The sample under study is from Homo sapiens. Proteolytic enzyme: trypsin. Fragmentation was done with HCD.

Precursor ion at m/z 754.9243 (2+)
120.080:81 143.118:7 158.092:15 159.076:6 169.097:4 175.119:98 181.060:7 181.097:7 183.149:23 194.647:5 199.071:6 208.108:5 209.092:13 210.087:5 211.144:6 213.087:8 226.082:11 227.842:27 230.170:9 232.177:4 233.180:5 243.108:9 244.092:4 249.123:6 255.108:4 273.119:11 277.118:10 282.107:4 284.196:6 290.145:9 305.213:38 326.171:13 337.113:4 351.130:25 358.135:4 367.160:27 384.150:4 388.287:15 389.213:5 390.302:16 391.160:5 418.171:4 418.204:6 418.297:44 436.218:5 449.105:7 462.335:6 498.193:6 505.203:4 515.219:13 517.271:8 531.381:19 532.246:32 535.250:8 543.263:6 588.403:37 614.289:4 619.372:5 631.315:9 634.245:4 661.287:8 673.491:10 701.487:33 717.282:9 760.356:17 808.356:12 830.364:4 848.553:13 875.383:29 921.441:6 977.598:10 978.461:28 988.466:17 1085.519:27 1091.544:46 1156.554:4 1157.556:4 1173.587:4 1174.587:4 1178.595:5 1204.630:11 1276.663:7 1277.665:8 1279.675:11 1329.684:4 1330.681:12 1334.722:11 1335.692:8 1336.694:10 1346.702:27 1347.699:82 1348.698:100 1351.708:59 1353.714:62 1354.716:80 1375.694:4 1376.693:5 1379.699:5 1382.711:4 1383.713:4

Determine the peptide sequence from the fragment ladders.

The precursor at m/z 754.9243, charge 2+, has a neutral mass of 1507.834 Da.

y series | from C-terminus | start H2O + H+ (19.018):
y1 175.119: +156.101 = R
y2 290.145: +115.026 = D
y3 418.204: +128.059 = Q
y4 532.246: +114.042 = N
y5 661.287: +129.041 = E
y6 808.356: +147.069 = F
y7 921.441: +113.085 = L/I
y8 978.461: +57.020 = G
y9 1091.544: +113.083 = L/I
Final y -> MH+: 417.30 = L/I with the terminal +304.21

b ions, from the N-terminus, starting at a proton (1.007):
b1 418.297: +417.290 = L/I with the terminal +304.21
b2 531.381: +113.084 = L/I
b3 588.403: +57.022 = G
b4 701.487: +113.084 = L/I
b5 848.553: +147.066 = F
b6 977.598: +129.045 = E
b 1334.722: +357.124 = a gap, left open
Remainder from the last b ion to MH+ minus water: 156.11 = R

With a calculated mass of 1507.832 Da, [TMTpro]-LLGIFENQDR is the matched peptide. The mass differences alone cannot distinguish L from I.

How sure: 99%
Assigned peaks: y1 +R = 175.119 | y2 +D = 290.145 | y3 +Q = 418.204 | y4 +N = 532.246 | y5 +E = 661.287 | y6 +F = 808.356 | y7 +I = 921.441 | y8 +G = 978.461 | y9 +L = 1091.544 | b1 +[TMTpro]-L = 418.297 | b2 +L = 531.381 | b3 +G = 588.403 | b4 +I = 701.487 | b5 +F = 848.553 | b6 +E = 977.598 | b9 +NQD = 1334.722 | y1-17 = 158.092 | y2-17 = 273.119 | y4-17 = 515.219 | a1 = 390.302 | a4 = 673.491 | internal LGI = 284.196 | internal NQD = 358.135 | internal FEN = 391.160 | imm. F = 120.080 | whole tag = 305.213